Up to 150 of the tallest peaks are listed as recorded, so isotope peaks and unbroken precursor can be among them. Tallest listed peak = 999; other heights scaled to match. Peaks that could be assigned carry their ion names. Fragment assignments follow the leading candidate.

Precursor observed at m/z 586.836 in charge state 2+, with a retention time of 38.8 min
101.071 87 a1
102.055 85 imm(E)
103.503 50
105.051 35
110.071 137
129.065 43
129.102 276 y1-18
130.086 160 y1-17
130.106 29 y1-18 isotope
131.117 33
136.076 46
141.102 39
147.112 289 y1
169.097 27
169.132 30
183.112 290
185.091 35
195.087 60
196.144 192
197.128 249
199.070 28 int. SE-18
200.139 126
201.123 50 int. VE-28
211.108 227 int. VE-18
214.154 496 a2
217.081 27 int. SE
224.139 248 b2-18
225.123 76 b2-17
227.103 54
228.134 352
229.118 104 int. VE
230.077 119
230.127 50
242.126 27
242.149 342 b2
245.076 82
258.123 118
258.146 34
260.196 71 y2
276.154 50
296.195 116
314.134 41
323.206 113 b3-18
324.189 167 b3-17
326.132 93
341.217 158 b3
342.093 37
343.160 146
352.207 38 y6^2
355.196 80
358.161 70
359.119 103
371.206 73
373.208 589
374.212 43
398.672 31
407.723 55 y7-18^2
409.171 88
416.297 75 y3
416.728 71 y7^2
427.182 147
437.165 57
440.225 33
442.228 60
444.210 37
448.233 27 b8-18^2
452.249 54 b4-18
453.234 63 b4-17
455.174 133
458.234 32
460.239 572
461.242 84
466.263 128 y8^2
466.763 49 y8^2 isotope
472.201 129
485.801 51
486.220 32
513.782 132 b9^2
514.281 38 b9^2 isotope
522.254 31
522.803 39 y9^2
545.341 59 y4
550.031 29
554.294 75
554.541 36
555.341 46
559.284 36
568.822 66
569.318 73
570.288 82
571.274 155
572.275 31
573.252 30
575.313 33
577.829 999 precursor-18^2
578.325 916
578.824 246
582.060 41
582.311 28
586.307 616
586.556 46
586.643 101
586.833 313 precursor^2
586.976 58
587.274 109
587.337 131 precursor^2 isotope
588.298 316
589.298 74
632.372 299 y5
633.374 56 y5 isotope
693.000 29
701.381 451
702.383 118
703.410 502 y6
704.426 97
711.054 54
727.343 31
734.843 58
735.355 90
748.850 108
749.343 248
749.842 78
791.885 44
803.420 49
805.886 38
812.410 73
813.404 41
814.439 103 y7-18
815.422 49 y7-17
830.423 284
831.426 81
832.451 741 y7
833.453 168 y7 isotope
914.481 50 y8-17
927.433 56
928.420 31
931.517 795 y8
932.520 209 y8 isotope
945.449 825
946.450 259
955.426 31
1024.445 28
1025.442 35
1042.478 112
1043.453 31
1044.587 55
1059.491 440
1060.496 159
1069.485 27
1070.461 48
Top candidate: QLVEASERLK (prob. 0.99)
Modified residues: none
Protein: Serine/threonine-protein kinase MRCK beta (CDC42BPB, Q9Y5S2)
Observed mass: 1171.657 Da
Probably mixed in: LNDELQSPEK, 2+, precursor 586.79. Ions: 228.13 -> b2, 276.15 -> y2, 343.16 -> b3, 373.21 -> y3, 460.24 -> y4, 472.20 -> b4, 588.30 -> y5, 701.38 -> y6, 830.42 -> y7, 945.45 -> y8, 1059.49 -> y9

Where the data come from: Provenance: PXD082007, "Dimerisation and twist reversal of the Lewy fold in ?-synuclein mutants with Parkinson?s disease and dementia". Taxonomy: Homo sapiens. Enzyme: trypsin. The fragmentation method was HCD.